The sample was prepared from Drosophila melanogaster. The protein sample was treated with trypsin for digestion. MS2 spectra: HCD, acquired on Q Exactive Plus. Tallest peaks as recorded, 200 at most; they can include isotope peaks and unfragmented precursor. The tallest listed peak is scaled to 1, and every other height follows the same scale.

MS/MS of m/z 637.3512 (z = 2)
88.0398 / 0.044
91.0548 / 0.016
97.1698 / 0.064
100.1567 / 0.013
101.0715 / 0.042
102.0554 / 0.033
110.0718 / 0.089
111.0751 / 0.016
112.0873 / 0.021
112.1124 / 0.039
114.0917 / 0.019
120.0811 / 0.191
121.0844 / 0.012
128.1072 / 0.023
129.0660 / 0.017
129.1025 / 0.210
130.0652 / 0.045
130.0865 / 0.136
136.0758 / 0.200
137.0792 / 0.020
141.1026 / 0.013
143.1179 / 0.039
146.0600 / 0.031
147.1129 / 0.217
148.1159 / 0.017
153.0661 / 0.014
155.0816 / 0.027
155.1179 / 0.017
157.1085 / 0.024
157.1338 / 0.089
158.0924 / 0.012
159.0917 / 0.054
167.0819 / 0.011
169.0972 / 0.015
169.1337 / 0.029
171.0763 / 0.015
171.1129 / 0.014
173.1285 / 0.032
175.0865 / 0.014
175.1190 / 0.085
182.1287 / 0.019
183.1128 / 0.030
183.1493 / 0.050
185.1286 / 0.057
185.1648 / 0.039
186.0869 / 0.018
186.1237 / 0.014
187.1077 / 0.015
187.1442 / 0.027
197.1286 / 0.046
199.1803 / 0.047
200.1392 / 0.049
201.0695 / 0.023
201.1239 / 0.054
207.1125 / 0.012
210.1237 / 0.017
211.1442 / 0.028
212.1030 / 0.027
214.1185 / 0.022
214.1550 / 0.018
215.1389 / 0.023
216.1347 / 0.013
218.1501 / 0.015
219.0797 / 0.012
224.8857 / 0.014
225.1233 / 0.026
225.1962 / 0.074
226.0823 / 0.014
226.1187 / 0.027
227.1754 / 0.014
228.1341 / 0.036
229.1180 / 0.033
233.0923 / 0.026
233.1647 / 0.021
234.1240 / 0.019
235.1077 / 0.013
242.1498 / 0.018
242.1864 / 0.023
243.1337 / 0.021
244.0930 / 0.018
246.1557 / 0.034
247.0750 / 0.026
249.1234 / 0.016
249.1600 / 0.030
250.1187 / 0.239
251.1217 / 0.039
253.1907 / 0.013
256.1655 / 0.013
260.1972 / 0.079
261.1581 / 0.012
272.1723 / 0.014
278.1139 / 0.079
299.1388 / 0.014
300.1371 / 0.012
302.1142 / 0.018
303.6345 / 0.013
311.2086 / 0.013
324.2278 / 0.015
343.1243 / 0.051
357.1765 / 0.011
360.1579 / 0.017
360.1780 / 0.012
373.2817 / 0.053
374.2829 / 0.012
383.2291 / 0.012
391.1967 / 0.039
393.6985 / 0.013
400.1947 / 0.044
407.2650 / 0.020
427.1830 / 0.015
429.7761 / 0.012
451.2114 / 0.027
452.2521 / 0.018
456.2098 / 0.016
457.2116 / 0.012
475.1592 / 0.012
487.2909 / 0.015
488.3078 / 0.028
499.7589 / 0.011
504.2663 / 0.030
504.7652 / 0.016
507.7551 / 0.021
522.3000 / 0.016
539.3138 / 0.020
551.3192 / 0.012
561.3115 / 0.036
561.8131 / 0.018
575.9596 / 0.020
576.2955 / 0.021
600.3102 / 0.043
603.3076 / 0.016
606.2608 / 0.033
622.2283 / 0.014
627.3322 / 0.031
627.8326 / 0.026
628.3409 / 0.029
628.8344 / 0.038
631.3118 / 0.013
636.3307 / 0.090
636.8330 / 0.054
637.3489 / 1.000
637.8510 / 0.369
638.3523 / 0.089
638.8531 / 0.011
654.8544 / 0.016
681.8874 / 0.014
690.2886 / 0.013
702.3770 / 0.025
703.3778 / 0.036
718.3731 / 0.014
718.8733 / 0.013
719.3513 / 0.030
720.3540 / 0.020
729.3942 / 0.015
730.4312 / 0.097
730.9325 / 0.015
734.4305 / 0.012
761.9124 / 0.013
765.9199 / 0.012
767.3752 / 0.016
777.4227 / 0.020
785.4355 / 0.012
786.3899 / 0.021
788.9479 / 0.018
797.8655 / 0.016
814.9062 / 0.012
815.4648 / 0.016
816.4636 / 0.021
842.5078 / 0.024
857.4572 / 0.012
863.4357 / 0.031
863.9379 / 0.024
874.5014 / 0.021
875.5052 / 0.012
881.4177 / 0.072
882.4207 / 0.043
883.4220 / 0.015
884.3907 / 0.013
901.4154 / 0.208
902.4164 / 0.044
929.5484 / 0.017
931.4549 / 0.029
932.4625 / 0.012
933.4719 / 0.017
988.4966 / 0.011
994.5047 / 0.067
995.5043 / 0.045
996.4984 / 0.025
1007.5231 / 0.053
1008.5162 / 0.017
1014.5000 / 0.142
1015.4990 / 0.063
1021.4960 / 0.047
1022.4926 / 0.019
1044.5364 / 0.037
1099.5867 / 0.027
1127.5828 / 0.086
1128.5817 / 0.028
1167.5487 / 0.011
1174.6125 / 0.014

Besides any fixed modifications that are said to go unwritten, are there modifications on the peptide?
None.

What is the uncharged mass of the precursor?
1272.688 Da = 2 × (m/z − 1.00728).

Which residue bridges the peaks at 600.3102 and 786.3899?
Observed difference: 186.0797. Matching residue: tryptophan (W). Residue mass: 186.0793.

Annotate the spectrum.
y1	147.1129
y2	260.1972
y3	373.2817
y4	488.3078
y7	874.5014
b3	400.1947
b5	600.3102
b6	786.3899
b6++	393.6985
b7	901.4154
b7++	451.2114
b8	1014.5000
b8++	507.7551
b9	1127.5828
y1-H2O	129.1025
y1-NH3	130.0865
y2-H2O	242.1864
y9-H2O	1099.5867
b7-NH3	884.3907
precursor-NH3++	628.8344
precursor++	637.3489
D immonium	88.0398
Q immonium	101.0715
R-NH3 immonium	112.0873
W immonium	159.0917
y1 isotope	148.1159
y3 isotope	374.2829
precursor++ isotope	637.8510
precursor++ 2nd isotope	638.3523
precursor++ 3rd isotope	638.8531
y7 isotope	875.5052
b7 isotope	902.4164
b8 isotope	1015.4990
b9 isotope	1128.5817

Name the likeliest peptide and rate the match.
RQDSLWDLIK (very strong, 99%)